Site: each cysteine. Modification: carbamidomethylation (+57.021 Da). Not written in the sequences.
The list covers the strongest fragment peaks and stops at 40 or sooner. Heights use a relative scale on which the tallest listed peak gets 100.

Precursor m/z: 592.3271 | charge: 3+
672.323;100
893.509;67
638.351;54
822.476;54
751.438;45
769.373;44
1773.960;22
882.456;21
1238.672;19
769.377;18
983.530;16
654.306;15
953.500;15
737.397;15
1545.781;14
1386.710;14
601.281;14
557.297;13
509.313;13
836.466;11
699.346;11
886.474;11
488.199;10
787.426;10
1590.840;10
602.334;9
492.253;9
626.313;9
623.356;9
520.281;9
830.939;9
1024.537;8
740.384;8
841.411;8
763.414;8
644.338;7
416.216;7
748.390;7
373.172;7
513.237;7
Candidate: ALKEDDPLAAIESFKK
ID confidence: 99%
PTMs: none
Formula: C80H131N19O26
Calculated mass: 1773.9513 Da
Precursor error: +4.6 ppm
Explained intensity: 63%
Observed mass: 1773.959 Da
Order not fixed by the main ion series: A1-L2, K3-D5, S13-K16
Peaks accounted for:
509.313  y4
638.351  y5
751.438  y6
822.476  y7
893.509  y8
1590.840  y14
557.297  b5
672.323  b6
769.373  b7
882.456  b8
953.500  b9
1024.537  b10
654.306  b6-H2O
373.172  internal KED
488.199  internal KEDD

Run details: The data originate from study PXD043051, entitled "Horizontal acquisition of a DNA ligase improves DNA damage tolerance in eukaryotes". Sample source (organism): Adineta vaga. enzyme=trypsin. The spectra were recorded on timsTOF Pro.